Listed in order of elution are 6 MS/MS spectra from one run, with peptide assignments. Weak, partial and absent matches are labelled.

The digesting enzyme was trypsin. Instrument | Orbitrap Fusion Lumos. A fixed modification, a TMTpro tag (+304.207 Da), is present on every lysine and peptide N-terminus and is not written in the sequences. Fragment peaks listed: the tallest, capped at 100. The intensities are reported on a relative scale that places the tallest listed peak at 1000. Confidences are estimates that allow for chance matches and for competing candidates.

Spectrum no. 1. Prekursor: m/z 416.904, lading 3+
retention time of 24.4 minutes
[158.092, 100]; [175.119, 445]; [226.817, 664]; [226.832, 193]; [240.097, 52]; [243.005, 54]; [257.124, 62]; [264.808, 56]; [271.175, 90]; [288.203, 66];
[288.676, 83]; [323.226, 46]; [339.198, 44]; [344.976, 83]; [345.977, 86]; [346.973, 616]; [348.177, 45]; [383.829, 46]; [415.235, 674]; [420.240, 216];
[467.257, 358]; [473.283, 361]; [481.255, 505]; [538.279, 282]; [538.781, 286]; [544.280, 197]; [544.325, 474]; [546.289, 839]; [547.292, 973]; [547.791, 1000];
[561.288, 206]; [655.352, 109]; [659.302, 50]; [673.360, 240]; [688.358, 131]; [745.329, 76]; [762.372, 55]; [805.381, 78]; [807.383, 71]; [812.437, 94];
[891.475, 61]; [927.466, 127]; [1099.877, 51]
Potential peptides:
1. DREAGQIR [secure]
Precursor neutral mass: 1247.690 Da
Explained peaks: 158.092 -> y1-NH3, 175.119 -> y1, 257.124 -> int(AGQ), 271.175 -> y2-NH3, 288.203 -> y2, 288.676 -> b2²⁺, 415.235 -> y7²⁺, 420.240 -> b1, 473.283 -> y4, 481.255 -> b6²⁺, 544.325 -> y5, 655.352 -> y6-H2O, 673.360 -> y6, 688.358 -> b3-NH3, 812.437 -> y7-NH3

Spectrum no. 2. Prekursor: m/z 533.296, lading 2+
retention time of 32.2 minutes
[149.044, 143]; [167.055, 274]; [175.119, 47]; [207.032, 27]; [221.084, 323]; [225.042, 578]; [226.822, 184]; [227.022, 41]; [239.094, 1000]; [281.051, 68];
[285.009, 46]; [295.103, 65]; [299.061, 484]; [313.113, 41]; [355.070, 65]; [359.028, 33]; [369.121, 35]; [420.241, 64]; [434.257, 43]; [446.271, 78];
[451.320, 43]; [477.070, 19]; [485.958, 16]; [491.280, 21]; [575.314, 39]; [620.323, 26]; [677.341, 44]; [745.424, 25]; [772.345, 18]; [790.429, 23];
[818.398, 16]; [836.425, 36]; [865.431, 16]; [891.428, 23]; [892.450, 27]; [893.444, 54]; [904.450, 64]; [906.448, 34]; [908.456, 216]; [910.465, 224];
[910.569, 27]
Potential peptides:
1. GEEGLTR [favoured]
Precursor neutral mass: 1064.577 Da
Explained peaks: 175.119 -> y1, 446.271 -> y4, 491.280 -> b2, 575.314 -> y5, 620.323 -> b3, 677.341 -> b4, 790.429 -> b5

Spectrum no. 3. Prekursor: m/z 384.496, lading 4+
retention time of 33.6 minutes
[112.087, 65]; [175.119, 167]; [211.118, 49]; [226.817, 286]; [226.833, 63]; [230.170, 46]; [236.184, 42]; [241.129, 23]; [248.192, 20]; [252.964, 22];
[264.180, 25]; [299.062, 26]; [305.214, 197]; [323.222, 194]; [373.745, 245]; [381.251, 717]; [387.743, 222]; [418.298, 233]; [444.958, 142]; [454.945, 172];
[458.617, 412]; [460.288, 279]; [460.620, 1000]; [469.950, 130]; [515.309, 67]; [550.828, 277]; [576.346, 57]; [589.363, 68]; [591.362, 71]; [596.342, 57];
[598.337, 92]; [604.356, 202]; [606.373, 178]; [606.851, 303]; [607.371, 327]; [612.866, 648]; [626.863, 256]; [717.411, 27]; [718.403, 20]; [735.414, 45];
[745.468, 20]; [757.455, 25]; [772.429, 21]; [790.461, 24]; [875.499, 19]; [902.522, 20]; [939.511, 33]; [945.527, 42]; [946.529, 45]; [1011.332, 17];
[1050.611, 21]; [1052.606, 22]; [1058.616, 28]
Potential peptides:
1. LAREPGKR [uncertain]
Precursor neutral mass: 1533.955 Da
Explained peaks: 112.087 -> immonium R-NH3, 175.119 -> y1, 305.214 -> tag ion, 323.222 -> b3²⁺, 381.251 -> y4²⁺, 387.743 -> b4²⁺, 418.298 -> b1, 515.309 -> y6-NH3²⁺, 550.828 -> y7-NH3²⁺, 757.455 -> b4-NH3

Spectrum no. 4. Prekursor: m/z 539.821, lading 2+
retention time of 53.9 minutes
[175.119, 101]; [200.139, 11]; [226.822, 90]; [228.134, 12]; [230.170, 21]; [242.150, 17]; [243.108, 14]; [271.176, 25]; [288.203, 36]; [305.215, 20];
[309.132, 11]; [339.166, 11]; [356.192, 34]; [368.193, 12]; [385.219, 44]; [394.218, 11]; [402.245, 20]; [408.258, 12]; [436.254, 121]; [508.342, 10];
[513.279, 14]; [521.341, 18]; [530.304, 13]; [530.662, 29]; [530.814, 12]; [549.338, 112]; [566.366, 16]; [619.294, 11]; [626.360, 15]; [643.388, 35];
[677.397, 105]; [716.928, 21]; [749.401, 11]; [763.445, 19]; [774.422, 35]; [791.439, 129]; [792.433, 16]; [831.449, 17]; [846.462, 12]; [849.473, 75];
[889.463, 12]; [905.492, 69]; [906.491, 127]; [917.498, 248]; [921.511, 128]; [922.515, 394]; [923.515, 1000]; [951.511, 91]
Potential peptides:
1. MAAVNLR [outside chance]
2. MIQAGVR [outside chance]
Another sequence also explains some of the peaks.
Precursor neutral mass: 1077.627 Da
Explained peaks, taking the likeliest candidate: 175.119 -> y1, 242.150 -> int(AAV), 271.176 -> y2-NH3, 288.203 -> y2, 305.215 -> tag ion, 356.192 -> int(AAVN), 385.219 -> y3-NH3, 402.245 -> y3, 408.258 -> a1, 436.254 -> b1, 530.814 -> precursor-H2O²⁺, 626.360 -> y6-NH3, 643.388 -> y6, 677.397 -> b4, 763.445 -> a5, 791.439 -> b5

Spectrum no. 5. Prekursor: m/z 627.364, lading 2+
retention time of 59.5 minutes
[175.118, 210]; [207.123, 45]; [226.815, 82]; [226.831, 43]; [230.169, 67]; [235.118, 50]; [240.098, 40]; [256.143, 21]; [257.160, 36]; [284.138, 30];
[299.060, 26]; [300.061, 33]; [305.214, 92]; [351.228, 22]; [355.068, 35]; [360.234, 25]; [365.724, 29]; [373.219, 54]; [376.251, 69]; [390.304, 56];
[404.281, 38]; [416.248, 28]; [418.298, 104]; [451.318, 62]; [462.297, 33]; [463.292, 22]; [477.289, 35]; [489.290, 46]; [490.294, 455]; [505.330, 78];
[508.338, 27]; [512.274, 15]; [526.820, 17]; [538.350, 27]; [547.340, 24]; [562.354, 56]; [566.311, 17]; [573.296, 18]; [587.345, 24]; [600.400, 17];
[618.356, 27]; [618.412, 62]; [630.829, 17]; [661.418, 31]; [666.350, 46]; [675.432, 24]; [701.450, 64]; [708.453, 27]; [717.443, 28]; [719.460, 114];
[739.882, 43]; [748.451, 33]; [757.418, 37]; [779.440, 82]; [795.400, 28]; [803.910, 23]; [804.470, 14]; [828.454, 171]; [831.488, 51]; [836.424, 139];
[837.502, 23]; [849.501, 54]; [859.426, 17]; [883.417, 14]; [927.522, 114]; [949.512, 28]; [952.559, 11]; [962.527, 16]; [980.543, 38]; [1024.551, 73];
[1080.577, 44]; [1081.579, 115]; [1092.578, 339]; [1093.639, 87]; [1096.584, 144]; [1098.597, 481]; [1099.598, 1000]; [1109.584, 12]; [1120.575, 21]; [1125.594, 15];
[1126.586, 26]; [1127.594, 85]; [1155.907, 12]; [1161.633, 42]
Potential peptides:
1. IGSVSTMVR [probable]
Precursor neutral mass: 1252.713 Da
Explained peaks: 175.118 -> y1, 257.160 -> y2-NH3, 305.214 -> tag ion, 390.304 -> a1, 418.298 -> b1, 562.354 -> b3, 618.356 -> precursor-H2O²⁺, 661.418 -> b4, 748.451 -> b5, 831.488 -> b6-H2O, 836.424 -> y8, 849.501 -> b6, 962.527 -> b7-H2O, 980.543 -> b7

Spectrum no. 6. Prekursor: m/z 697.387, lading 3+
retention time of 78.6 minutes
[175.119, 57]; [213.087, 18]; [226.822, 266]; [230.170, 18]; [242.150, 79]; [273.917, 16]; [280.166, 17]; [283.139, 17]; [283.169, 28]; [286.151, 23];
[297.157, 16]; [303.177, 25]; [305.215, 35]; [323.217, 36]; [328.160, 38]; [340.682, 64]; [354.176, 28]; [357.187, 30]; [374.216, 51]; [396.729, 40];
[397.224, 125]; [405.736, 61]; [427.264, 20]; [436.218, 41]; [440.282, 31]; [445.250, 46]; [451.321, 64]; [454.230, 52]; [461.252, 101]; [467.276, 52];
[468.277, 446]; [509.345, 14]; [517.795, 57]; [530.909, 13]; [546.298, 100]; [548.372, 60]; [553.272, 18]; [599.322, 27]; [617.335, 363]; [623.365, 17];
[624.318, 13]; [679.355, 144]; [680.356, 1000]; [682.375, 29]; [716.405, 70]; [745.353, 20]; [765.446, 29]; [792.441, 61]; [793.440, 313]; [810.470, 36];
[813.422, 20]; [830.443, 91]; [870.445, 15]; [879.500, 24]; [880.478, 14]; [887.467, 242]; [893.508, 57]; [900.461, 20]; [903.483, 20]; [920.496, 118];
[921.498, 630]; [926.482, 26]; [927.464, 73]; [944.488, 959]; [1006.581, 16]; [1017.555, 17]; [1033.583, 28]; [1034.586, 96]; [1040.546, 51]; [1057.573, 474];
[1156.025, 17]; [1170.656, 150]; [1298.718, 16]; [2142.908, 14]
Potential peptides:
1. DYPLQLTGFHYK [uncertain]
Precursor neutral mass: 2089.139 Da
Explained peaks: 305.215 -> tag ion, 451.321 -> y1, 680.356 -> b3, 765.446 -> a4, 793.440 -> b4, 893.508 -> a5, 903.483 -> b5-H2O, 921.498 -> b5, 1006.581 -> a6, 1017.555 -> b6-NH3, 1034.586 -> b6
Likely also present: YPDLQIIGGNVATAAGAR (3+), giving 175.119 -> y1, 303.177 -> y3, 374.216 -> y4, 445.250 -> y5, 546.298 -> y6, 617.335 -> y7, 716.405 -> y8, 830.443 -> y9, 887.467 -> y10, 944.488 -> y11, 1057.573 -> y12, 1170.656 -> y13, 1298.718 -> y14